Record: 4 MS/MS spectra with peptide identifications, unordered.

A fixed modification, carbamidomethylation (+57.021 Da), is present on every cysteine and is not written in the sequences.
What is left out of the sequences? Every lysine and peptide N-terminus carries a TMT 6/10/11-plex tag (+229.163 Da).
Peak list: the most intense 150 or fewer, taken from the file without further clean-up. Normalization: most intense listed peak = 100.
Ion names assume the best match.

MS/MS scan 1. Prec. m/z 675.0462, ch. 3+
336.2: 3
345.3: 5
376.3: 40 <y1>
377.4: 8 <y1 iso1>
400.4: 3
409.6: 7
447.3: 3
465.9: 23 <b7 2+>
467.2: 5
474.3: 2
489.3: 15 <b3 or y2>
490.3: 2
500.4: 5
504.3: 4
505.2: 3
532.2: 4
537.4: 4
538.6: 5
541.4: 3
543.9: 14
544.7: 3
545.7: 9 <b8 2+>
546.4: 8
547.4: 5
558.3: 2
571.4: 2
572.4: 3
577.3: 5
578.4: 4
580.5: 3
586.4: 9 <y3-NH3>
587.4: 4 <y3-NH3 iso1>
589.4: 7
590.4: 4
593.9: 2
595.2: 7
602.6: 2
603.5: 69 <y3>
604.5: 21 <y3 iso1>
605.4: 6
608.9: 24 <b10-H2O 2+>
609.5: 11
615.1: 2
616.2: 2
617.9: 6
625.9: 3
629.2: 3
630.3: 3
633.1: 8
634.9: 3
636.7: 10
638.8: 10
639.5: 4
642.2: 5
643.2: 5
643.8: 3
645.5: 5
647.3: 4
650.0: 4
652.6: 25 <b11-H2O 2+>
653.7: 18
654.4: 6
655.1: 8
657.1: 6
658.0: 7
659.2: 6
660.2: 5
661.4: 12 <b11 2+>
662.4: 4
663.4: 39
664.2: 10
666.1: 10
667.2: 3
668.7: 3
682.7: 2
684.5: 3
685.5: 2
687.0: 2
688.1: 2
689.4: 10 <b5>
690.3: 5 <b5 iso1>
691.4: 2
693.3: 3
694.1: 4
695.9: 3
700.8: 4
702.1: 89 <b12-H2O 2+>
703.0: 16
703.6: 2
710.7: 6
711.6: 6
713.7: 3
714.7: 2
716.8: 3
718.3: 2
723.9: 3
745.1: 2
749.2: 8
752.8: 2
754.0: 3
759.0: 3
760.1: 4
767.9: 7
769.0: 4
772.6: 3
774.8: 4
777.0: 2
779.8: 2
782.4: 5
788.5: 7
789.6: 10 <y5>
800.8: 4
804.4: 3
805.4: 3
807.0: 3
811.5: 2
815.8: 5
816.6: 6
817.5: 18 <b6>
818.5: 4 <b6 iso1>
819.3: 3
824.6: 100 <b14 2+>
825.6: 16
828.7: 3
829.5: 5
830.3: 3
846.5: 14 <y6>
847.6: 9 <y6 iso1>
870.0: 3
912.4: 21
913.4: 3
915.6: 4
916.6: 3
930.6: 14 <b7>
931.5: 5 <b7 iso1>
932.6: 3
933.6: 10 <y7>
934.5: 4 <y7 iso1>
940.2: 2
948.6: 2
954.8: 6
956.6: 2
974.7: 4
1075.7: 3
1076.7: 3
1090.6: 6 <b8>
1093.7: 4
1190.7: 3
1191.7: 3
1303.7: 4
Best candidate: STATVQICSGSVNLK, very strong

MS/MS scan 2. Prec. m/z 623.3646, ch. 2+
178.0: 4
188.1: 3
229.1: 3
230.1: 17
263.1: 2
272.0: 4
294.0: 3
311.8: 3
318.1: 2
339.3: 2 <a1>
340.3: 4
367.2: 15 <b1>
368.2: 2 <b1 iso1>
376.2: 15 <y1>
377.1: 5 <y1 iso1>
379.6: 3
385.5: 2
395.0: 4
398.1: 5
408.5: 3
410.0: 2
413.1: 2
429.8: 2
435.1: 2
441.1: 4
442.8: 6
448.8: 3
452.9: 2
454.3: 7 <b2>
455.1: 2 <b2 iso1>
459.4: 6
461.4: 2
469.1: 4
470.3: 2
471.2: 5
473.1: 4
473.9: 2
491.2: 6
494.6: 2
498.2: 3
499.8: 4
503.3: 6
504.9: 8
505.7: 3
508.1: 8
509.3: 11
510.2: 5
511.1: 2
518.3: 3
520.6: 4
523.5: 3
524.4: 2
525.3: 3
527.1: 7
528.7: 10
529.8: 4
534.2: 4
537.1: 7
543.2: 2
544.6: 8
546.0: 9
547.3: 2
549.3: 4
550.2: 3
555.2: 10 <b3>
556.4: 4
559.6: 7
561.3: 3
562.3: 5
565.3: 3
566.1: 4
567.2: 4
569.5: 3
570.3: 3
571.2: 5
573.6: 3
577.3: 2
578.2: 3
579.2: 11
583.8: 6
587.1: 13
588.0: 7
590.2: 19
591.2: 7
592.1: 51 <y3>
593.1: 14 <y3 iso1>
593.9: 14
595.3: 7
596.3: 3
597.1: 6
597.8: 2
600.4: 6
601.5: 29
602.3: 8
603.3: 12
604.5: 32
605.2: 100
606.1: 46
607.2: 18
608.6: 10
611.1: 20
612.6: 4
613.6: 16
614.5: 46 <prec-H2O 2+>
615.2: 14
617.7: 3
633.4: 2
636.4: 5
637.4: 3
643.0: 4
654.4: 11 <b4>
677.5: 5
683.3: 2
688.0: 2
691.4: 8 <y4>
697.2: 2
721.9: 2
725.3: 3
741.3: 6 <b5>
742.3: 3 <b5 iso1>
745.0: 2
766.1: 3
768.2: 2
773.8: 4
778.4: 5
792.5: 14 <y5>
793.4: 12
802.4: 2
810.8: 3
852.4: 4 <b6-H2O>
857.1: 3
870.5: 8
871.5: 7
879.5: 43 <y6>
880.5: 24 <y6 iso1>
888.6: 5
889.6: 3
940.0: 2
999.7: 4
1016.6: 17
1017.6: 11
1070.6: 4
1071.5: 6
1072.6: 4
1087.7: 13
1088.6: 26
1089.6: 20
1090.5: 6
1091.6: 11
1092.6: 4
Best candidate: HSTVSEK, very strong

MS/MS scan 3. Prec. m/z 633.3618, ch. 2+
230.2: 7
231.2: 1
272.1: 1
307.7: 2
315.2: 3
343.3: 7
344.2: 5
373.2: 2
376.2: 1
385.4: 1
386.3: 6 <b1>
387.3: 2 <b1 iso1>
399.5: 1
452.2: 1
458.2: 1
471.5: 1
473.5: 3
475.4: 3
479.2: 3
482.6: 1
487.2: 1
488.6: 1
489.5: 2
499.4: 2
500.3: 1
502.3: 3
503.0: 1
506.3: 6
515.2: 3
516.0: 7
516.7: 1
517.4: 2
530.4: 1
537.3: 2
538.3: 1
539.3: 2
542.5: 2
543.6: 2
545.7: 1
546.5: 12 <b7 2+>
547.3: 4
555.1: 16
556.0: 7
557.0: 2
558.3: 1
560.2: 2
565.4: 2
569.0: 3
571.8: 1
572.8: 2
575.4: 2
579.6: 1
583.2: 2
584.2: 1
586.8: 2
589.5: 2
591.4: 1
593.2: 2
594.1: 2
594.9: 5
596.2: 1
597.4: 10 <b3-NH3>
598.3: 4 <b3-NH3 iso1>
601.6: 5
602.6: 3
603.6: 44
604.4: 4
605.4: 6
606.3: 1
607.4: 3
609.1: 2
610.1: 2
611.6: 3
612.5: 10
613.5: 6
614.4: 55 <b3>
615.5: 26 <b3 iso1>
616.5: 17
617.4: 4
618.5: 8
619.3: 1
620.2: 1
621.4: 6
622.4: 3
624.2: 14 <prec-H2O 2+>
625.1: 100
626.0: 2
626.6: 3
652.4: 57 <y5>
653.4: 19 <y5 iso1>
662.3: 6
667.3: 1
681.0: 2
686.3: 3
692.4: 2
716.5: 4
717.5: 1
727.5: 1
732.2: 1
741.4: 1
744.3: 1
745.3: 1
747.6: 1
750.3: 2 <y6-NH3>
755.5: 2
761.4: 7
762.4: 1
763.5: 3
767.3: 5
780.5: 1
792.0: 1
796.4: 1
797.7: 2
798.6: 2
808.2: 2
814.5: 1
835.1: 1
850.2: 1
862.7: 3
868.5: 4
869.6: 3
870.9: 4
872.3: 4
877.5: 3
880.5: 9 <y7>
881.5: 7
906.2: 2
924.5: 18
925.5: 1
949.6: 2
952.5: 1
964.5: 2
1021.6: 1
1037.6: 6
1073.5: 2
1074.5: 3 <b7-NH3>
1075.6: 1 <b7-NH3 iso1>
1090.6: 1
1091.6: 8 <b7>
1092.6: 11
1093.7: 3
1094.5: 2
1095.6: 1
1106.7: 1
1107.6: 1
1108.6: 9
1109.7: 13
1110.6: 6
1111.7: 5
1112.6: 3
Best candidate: RLDLSYNR, strong

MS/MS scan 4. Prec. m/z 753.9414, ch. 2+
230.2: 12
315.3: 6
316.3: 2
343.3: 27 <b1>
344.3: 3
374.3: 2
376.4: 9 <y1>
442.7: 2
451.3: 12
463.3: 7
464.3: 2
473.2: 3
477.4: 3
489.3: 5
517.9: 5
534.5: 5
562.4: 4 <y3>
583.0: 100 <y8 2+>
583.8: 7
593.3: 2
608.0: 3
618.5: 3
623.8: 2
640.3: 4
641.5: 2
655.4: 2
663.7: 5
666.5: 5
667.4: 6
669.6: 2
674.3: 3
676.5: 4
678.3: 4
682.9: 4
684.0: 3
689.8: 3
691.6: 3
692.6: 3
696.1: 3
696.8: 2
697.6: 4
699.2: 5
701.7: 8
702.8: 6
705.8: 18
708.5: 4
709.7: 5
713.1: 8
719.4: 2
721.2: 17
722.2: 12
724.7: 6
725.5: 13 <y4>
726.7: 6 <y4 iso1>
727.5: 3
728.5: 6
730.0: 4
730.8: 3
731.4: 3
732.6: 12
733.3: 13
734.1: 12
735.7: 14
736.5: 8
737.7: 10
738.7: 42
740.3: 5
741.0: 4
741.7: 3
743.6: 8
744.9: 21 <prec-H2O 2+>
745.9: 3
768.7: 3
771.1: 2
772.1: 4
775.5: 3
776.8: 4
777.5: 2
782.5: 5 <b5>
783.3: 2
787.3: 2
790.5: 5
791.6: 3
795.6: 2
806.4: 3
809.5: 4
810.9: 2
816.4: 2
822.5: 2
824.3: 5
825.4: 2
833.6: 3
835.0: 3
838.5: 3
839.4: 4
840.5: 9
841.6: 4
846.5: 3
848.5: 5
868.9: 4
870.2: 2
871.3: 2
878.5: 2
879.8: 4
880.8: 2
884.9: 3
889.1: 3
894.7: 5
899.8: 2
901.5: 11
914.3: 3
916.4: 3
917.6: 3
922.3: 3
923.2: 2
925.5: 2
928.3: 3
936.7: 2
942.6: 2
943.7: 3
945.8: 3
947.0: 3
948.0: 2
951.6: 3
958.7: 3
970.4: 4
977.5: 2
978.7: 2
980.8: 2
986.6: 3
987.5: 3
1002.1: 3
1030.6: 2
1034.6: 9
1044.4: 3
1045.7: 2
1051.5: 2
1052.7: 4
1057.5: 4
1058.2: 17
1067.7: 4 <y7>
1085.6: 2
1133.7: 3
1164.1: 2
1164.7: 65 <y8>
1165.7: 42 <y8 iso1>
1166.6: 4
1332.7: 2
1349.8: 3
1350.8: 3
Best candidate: IPPMNYVSK, very strong

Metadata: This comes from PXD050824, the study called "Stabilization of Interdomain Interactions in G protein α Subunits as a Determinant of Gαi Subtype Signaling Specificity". Sample from Homo sapiens. Proximity-labeling proteomics compared the interaction partners of the closely related G protein subunits Gαi1 and Gαi2 to explain why Gαi1 engages targets such as PDZ-RhoGEF more strongly. Labeled proteins were digested on bead, multiplexed with TMT 11-plex and fractionated, so each run mixes all conditions. Digested with trypsin. Acquisition: CID on Orbitrap Fusion. MS2 resolution: low (0.5 m/z tolerance).